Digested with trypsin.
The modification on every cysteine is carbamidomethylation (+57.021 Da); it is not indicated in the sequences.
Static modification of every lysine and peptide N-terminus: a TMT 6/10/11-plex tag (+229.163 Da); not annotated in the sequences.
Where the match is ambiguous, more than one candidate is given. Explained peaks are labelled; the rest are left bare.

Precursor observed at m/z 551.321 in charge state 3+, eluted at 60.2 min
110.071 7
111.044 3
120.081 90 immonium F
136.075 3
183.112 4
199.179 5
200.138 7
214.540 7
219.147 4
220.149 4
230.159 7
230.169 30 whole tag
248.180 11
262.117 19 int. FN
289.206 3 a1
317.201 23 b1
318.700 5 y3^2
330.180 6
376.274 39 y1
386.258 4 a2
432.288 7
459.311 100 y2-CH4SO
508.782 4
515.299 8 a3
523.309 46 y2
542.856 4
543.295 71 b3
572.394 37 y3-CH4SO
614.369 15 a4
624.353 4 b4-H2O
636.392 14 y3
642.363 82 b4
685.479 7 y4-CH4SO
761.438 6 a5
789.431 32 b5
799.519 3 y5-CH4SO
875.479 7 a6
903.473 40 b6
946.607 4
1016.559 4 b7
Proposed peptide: SPEVFNLIM[Oxidation]K, 99%
Elemental formula: C70[13C]8H128N14[15N]2O20S
Intensity explained: 89%
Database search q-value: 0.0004